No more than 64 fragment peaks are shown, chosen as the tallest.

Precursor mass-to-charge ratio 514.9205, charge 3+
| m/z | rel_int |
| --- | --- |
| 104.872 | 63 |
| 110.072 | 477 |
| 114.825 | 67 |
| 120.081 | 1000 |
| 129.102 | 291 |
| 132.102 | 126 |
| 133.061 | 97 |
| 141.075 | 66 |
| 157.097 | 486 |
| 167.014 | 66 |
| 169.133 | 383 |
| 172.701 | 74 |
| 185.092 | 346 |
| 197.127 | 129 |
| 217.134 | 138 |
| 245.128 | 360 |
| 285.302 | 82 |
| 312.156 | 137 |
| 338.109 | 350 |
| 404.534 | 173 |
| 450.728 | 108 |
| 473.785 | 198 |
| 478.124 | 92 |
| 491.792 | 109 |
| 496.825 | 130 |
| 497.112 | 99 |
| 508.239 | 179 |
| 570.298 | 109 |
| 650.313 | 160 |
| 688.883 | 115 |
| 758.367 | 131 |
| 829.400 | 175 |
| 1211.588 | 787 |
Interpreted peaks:
110.072,immonium H
120.081,immonium F
133.061,y1
157.097,PS-CO internal
169.133,PV-CO internal
185.092,PS internal
197.127,PV internal
217.134,a2
245.128,b2
312.156,PVD internal
404.534,y11+++
450.728,y8++
508.239,y9++
758.367,y6
829.400,y7
1211.588,y11
Top hit: FPSPVDAAFRQGHN, 0.99
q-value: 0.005
Source protein: Hemopexin (HPX, P02790)
Residues: 93-106
Taxon: Homo sapiens
Observed mass: 1541.740 Da
Order taken from the database: F1-P2, P4-V5, F9-H13

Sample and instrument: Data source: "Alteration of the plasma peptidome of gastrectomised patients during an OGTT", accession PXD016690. This one is from Homo sapiens. Sample details: material: blood plasma; extract: acetonitrile precipitation and HLB solid-phase extraction (peptides). Peptides analyzed as is, no protease digest. Mass spectrometer: Q Exactive.